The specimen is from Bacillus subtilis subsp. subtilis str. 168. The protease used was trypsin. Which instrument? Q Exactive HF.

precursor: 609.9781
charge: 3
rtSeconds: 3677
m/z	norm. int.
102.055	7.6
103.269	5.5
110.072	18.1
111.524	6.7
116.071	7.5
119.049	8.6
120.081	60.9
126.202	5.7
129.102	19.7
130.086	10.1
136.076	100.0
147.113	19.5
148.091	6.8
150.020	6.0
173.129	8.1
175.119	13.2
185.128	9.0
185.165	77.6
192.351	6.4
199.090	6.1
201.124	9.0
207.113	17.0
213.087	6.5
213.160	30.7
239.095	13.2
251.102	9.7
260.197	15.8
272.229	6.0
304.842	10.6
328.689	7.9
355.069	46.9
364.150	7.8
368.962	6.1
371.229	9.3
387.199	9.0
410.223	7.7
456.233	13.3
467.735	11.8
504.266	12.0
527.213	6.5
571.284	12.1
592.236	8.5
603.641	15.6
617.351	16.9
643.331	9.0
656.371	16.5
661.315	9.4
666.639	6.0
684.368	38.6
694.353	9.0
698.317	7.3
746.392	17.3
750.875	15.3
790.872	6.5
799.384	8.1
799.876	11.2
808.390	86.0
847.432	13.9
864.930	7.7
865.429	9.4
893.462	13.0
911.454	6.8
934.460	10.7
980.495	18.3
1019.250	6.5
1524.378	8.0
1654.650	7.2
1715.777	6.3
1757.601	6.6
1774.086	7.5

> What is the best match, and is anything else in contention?
VIDNTNFLHIEEIDR [highly likely, 95%]

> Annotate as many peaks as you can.
immonium E = 102.055, immonium H = 110.072, immonium F = 120.081, y1+ = 175.119, a2+ = 185.165, b2+ = 213.160, y7++ = 456.233, y8-NH3++ = 504.266, y10++ = 643.331, y5+ = 661.315, y12++ = 750.875, y13-H2O++ = 799.384, y13-NH3++ = 799.876, y13++ = 808.390, y14++ = 864.930, y14++ 13C = 865.429, y7+ = 911.454
Probable co-eluting peptide: TERPSIYSFELDEIK, charge 3, m/z 609.64; its peaks: y1+ = 147.113, y2+ = 260.197, b3+ = 387.199, b5+ = 571.284, y5+ = 617.351, b6+ = 684.368, y6+ = 746.392, b7+ = 847.432, y7+ = 893.462, b8+ = 934.460, y8+ = 980.495